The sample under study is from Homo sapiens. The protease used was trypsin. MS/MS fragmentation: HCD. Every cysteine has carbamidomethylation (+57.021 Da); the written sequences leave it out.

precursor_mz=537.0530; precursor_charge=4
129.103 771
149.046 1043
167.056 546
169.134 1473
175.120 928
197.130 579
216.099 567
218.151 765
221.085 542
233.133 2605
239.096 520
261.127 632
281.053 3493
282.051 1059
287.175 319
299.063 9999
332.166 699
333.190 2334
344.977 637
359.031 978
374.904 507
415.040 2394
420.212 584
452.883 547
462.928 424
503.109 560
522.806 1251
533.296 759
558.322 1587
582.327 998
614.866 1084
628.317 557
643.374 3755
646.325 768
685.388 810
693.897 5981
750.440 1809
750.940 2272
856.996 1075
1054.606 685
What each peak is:
- 175.120: y1 +R
- 333.190: y3 +SA
- 522.806: y9++
- 558.322: y10++ +A
- 614.866: y11++ +L
- 643.374: y12++ +G
- 693.897: y13++ +T
- 462.928: y13+++
- 750.440: y14++ +I
- 856.996: y17++ +GGV
- 261.127: b2 +M(ox)I
- 332.166: b3 +A
- 646.325: b7
- 216.099: y4-NH3++
- 685.388: y13-NH3++
- 197.130: b2-CH4SO
- 582.327: b7-CH4SO
- 628.317: b7-H2O
- 233.133: a2
- 750.940: y14++ 13C
Best candidate: M(ox)IATGGVITGLAALKRQDSAR, 0.99
Mods: oxidation on M1; Formula: C90H161N29O29S; Theoretical neutral mass: 2144.1736 Da; Error: +4.3 ppm; Share of listed intensity explained: 52%; Backbone bonds with an ion: 11 of 20; Observed mass: 2144.183 Da; Order not shown by the fragments: M1-I2, G5-V7, A13-D18, S19-A20